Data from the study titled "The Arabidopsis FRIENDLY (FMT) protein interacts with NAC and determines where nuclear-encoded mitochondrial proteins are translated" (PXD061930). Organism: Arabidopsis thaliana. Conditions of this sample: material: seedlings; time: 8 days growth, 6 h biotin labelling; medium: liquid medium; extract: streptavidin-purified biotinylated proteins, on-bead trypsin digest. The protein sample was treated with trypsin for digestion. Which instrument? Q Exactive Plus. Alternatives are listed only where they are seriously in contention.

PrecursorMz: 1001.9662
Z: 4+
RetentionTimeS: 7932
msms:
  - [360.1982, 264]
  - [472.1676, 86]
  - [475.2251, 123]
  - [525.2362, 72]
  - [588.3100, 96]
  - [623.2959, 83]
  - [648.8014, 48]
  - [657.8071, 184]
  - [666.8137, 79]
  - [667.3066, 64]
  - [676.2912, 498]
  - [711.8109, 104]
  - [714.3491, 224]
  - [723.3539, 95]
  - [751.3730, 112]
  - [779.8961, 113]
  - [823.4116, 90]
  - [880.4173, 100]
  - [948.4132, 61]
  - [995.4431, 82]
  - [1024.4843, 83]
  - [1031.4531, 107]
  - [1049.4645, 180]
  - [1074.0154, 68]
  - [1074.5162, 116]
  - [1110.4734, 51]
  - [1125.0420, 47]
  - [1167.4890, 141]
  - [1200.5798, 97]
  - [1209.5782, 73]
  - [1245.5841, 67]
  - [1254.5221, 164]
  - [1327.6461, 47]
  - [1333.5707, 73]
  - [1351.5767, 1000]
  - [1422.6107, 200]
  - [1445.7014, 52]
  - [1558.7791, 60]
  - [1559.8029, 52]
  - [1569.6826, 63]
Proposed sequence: ETHHESLNTPVSLLSGTEDVTSTFAPSGDDEYLDGQR (firm, 99%)
PTMs: none; Formula: C169H258N46O67; Error: +4.0 ppm; Cleavages seen: 21 of 36; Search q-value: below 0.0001; Precursor neutral mass: 4003.836 Da; Residues the ladder does not order: E1-N8, P10-V11, G16-D19, T21-T23, G35-R37
Annotation: y12 = 1351.5767; y12^2 = 676.2912; y3 = 360.1982; b13-H2O^2 = 714.3491; y13 = 1422.6107; b12-H2O^2 = 657.8071; b9 = 1049.4645; y11 = 1254.5221; y10 = 1167.4890; y4 = 475.2251; b20^2 isotope = 1074.5162; b14^2 = 779.8961; y6 = 751.3730; b9-H2O = 1031.4531; y13^2 = 711.8109; y7 = 880.4173; y5 = 588.3100; b13^2 = 723.3539; b15^2 = 823.4116; PSGDD internal = 472.1676; b11^2 = 623.2959; b19^2 = 1024.4843; y8 = 995.4431; b12^2 = 666.8137; y12-H2O = 1333.5707; b23-H2O^2 = 1209.5782; b9^2 = 525.2362; b20^2 = 1074.0154; b11 = 1245.5841; y14 = 1569.6826; b8 = 948.4132; b14 = 1558.7791; b13 = 1445.7014; y9 = 1110.4734